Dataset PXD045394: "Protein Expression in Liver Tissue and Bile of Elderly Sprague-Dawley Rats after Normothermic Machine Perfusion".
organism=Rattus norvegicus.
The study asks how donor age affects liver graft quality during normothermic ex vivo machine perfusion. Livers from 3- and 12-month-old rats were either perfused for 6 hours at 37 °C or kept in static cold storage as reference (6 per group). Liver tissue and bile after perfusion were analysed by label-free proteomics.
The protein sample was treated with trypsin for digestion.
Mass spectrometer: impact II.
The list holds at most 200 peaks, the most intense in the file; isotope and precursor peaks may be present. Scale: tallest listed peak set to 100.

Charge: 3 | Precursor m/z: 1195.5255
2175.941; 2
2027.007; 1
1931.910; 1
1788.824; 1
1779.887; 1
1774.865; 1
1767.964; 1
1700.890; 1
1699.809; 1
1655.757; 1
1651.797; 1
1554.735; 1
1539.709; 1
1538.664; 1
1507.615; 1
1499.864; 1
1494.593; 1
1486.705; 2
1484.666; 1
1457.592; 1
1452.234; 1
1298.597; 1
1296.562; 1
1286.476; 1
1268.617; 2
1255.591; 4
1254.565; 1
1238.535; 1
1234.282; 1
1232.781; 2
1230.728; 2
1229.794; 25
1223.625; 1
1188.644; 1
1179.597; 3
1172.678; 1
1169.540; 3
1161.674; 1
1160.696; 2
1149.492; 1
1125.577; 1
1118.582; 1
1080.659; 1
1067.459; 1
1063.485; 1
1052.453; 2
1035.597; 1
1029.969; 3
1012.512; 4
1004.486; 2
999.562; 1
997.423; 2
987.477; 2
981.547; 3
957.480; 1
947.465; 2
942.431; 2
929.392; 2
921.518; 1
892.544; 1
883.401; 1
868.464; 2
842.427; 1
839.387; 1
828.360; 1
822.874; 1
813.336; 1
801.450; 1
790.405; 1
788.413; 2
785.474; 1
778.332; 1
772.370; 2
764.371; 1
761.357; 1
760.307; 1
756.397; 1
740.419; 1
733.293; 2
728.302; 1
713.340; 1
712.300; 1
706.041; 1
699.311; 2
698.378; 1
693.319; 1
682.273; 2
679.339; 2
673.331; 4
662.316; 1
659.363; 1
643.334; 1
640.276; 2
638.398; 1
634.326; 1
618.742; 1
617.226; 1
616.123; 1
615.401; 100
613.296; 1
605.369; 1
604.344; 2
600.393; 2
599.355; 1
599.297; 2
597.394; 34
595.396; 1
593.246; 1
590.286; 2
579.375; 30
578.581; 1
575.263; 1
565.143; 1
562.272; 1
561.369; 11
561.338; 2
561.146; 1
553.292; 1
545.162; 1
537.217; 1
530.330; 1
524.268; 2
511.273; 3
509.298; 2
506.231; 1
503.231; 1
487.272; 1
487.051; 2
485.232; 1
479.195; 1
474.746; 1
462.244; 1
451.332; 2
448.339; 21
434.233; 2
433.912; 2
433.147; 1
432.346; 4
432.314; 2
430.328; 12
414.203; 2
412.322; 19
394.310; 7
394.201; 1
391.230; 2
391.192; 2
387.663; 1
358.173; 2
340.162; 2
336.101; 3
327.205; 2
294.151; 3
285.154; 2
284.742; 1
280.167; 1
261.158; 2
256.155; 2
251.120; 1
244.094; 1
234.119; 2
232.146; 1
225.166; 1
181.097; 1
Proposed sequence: (carb)-LHPDPGTWDSFLENFMDGEVSYGSWYQHVK (tentative, 40%)
Precursor neutral mass: 3583.555 Da
Identified fragments:
- y4++, 256.155
- b2+, 294.151
- b4+, 506.231
- y9-H2O++, 575.263
- b7+, 761.357
- y7+, 947.465
- y8-NH3+, 987.477
- y8+, 1004.486
- b10+, 1149.492
- y10+, 1254.565
- b11+, 1296.562
- b13+, 1538.664
- y13+, 1539.709
- y18+, 2175.941